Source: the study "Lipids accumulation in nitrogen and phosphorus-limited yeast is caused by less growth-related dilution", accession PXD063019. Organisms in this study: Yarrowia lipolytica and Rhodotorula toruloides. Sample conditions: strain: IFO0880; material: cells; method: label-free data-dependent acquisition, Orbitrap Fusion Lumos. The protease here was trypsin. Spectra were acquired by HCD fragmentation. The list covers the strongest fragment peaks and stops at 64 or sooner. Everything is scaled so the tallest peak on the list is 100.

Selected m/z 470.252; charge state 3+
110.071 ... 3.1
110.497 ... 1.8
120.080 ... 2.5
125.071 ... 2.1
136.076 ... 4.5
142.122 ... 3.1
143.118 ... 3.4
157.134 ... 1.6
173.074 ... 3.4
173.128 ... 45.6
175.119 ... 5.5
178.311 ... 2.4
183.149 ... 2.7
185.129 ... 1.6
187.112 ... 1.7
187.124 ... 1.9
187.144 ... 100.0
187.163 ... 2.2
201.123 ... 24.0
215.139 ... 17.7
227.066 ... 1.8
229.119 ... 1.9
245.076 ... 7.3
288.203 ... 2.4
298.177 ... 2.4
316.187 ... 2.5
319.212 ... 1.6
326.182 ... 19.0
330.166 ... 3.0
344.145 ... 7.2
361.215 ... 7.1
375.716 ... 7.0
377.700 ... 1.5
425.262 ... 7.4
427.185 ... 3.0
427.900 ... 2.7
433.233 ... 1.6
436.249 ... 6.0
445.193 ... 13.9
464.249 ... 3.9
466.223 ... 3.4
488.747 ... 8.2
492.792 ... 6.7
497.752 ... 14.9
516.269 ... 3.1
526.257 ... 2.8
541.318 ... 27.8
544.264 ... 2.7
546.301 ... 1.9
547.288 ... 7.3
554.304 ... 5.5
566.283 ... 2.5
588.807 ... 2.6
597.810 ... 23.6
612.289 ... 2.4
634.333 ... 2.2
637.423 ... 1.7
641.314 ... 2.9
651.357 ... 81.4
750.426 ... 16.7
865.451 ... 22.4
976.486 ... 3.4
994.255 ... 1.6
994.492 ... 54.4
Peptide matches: {"TITVEDVPEHLR": "secure"}
Mods: none; Formula: C61H101N17O21; Share of listed intensity explained: 82%; Order not fixed by the main ion series: T1-I2
What each peak is: 187.144: a2 | 651.357: y5 | 994.492: y8 | 173.128: internal TV-CO | 201.123: internal TV | 597.810: y10++ | 865.451: y7 | 326.182: y5++ | 215.139: b2 | 750.426: y6 | 497.752: y8++ | 445.193: internal TVED | 488.747: y8-H2O++ | 425.262: y3 | 547.288: y9++ | 245.076: internal ED | 344.145: internal VED | 375.716: y6++ | 175.119: y1 | 554.304: y4 | 464.249: precursor-H2O+++ | 976.486: y8-H2O | 110.071: immonium H | 330.166: internal TVE | 641.314: b6-H2O | 588.807: y10-H2O++ | 316.187: b3 | 298.177: b3-H2O | 288.203: y2 | 634.333: y5-NH3 | 229.119: internal VE | 227.066: internal ED-H2O | 433.233: y7++